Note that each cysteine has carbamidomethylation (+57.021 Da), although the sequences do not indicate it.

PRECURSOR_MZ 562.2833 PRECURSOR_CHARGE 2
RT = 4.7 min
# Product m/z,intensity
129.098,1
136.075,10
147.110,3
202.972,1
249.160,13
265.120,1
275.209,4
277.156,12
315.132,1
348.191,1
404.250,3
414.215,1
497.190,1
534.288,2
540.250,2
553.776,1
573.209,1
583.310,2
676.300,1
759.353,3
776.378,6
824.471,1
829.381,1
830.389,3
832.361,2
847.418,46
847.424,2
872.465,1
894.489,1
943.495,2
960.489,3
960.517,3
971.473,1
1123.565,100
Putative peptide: YLANEEEKK
P(correct): 99%
Modified residues: none | Calculated mass: 1122.5557 Da | Error: -3.3 ppm | Measured neutral mass: 1122.552 Da | Order taken from the database: N4-E6
Fragment assignments: 1123.565 is precursor | 847.418 is y7 | 249.160 is a2 | 277.156 is b2 | 136.075 is immonium Y | 776.378 is y6 | 275.209 is y2 | 404.250 is y3 | 960.489 is y8 | 759.353 is y6-NH3 | 830.389 is y7-NH3 | 315.132 is internal-ANE | 348.191 is b3 | 553.776 is precursor-NH3²⁺

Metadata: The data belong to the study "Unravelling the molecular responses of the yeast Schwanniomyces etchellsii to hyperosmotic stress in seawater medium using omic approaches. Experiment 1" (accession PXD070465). Cells lysed, protein cleaned on 1D SDS-PAGE gel, trypsin digestion; nanoLC C18, 45 min gradient, TripleTOF 6600plus in SWATH mode, spectral library from gel slices. Sample details: organism: Schwanniomyces etchellsii; strain: CECT 11406; material: yeast cells. Proteolytic enzyme: trypsin. Analysis was carried out on TripleTOF 6600+.